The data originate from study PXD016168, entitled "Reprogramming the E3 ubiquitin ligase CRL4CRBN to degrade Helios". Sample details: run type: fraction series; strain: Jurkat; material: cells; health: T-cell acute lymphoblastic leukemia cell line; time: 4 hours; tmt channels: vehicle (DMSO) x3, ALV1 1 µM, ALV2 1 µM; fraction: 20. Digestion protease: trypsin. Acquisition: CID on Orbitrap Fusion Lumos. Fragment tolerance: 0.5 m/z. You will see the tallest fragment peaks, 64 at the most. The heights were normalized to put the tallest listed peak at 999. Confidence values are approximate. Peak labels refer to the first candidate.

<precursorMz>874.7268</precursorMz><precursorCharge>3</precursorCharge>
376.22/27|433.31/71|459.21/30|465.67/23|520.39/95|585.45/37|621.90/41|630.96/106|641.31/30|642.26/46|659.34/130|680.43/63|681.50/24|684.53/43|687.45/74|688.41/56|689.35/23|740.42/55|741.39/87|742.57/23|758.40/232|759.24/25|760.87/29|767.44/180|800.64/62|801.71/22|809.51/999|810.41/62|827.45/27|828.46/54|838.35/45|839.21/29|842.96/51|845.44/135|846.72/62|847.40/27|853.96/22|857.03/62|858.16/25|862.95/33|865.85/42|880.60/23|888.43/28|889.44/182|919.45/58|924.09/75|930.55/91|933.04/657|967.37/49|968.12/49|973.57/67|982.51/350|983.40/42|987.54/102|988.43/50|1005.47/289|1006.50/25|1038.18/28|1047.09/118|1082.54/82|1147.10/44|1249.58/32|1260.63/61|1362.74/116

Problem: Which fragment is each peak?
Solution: [(809.51, "y12++"), (933.04, "y14++"), (982.51, "y15++"), (1005.47, "b9"), (758.40, "b7"), (889.44, "y13++"), (767.44, "y5"), (845.44, "b8"), (659.34, "b6"), (1047.09, "y16++"), (1362.74, "b12"), (630.96, "y9++"), (987.54, "b9-H2O"), (520.39, "y3"), (930.55, "y6"), (741.39, "b7-NH3"), (1082.54, "y17++"), (687.45, "y10++"), (433.31, "y2"), (680.43, "y4"), (1260.63, "y9"), (740.42, "b7-H2O"), (828.46, "b8-NH3"), (642.26, "b6-NH3"), (1147.10, "y18++"), (1249.58, "b11"), (641.31, "b6-H2O"), (459.21, "b4"), (760.87, "y11++"), (827.45, "b8-H2O"), (1006.50, "b9 M+1"), (759.24, "b7 M+1"), (681.50, "y4 M+1"), (742.57, "b7-NH3 M+1")]

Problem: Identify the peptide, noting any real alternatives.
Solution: NSQEAEVSC[Carbamidomethyl]PFIDNTYSC[Carbamidomethyl]SGK[TMT6plex]
Posterior probability: 99%

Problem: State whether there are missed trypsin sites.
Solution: No, none.